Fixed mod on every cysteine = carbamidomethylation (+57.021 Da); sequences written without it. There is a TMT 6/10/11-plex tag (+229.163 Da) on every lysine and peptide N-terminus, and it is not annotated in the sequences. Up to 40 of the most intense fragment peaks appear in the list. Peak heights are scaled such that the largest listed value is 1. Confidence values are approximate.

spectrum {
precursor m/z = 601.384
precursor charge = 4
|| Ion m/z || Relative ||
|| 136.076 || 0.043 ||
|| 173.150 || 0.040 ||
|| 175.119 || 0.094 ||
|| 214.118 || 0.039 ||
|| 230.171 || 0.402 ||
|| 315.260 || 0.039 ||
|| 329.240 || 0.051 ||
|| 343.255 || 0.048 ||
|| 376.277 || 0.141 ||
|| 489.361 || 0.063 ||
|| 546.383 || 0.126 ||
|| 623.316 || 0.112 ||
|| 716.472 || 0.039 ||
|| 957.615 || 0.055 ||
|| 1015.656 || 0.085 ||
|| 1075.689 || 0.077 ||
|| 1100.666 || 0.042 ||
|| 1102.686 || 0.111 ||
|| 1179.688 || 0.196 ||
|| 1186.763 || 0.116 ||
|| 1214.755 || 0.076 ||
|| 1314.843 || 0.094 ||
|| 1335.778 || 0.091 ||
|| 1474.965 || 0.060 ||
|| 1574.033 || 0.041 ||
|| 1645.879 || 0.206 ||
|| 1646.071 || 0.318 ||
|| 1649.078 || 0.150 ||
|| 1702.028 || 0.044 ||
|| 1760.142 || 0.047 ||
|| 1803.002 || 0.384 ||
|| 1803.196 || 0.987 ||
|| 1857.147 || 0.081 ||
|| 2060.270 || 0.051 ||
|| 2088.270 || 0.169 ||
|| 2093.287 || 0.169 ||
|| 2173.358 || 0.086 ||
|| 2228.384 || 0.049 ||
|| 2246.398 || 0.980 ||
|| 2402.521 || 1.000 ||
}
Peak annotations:
376.277 → y1+ +K
489.361 → y2+ +L
546.383 → y3+ +G
1075.689 → y6+ +GKD
2060.270 → y14+
343.255 → b1+ +L
957.615 → b5+
1214.755 → b8+ +SGI
1857.147 → b12+
315.260 → a1+
1186.763 → a8+
2402.521 → parent+
230.171 → cleaved tag
Possible identities:
1) LAKGESGILGKDGLK | 0.90
Chemical formula: C97[13C]16H196N22[15N]4O29
Backbone bonds with an ion: 7 of 14
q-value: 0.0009
Taxon: Homo sapiens
Measured neutral mass: 2401.507 Da

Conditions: Species of origin: Homo sapiens. Sample details: strain: iPSC line with NKX2-1 GFP and SFTPC tdTomato reporters; material: iPSC-derived alveolar epithelial type 2 cells; genotype: doxycycline-inducible KRAS G12D in AAVS1; extract: whole proteome; tmt mix: doxycycline vs vehicle. The proteins had been digested by trypsin. Data were collected on Q Exactive HF-X. Fragment m/z values are singly charged equivalents where a charge could be assigned, and as recorded otherwise.